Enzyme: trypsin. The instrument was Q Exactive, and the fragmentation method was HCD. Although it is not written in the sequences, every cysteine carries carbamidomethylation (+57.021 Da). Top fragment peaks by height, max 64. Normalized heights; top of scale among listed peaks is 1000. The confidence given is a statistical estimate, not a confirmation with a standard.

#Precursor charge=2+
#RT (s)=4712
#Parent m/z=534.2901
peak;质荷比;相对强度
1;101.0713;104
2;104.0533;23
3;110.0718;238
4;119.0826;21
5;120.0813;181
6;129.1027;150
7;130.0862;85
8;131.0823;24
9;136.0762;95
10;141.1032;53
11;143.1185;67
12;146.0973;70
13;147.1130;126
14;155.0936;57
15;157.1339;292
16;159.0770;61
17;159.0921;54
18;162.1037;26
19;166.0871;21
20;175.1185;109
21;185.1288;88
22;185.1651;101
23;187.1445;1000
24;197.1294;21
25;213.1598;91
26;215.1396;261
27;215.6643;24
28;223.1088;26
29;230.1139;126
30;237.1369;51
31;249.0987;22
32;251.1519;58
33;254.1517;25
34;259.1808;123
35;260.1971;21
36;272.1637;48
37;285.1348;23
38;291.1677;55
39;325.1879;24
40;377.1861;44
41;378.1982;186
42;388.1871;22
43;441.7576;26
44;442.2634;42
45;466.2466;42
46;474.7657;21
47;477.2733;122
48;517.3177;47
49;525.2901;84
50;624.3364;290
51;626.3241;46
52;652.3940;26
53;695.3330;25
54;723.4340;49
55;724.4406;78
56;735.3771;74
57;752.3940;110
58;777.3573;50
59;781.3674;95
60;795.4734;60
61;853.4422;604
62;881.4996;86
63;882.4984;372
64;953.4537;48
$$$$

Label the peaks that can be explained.
y1 147.1130, y3 291.1677, y4 378.1982, y6 624.3364, y7 752.3940, y8 853.4422, b2 215.1396, y1-18 129.1027, y1-17 130.0862, y9-18^2+ 474.7657, b2-18 197.1294, a2 187.1445, prec-18^2+ 525.2901, int. TQ 230.1139, imm. Q 101.0713, imm. F 120.0813

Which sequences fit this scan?
- TLTQFVSGSK 99%

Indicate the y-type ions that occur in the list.
y1, y3, y4, y6, y7 and y8.

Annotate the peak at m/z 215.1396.
Ion: b2. m/z: 215.1396. Corresponds to the first 2 residues (TL), charge 1+.

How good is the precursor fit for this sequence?
Calc. m/z 534.2902, error -0.2 ppm.

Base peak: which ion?
The peak at m/z 187.1445 comes from a2, that is, the first 2 residues (TL), charge 1+, minus CO.